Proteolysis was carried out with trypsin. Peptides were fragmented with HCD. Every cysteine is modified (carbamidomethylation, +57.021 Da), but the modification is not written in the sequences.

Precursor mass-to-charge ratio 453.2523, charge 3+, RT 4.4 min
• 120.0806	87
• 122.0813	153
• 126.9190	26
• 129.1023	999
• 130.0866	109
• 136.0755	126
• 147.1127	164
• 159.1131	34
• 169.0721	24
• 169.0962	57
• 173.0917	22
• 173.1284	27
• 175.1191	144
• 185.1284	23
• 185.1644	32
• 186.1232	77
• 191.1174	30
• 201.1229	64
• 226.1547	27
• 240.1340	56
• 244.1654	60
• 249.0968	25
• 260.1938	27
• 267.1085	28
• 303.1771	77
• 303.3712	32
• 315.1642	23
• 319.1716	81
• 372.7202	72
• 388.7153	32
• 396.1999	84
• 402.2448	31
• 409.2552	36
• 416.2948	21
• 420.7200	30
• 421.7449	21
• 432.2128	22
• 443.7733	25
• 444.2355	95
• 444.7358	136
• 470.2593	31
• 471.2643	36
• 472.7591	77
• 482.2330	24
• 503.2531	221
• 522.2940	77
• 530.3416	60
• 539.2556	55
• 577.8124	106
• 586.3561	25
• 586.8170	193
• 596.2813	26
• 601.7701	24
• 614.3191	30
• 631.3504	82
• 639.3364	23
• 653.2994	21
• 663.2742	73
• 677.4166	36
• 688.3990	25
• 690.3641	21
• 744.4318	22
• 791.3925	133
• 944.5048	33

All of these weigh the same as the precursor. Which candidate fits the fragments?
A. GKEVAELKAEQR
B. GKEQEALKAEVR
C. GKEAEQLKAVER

(A)

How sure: 99%
Marked peaks: 169.0962 is b2-NH3; 175.1191 is y1; 186.1232 is b2; 303.1771 is y2; 315.1642 is b3; 372.7202 is y6++; 432.2128 is y3; 472.7591 is y8++; 503.2531 is y4; 522.2940 is y9++; 577.8124 is y10-H2O++; 586.8170 is y10++; 614.3191 is b6; 631.3504 is y5; 744.4318 is y6; 944.5048 is y8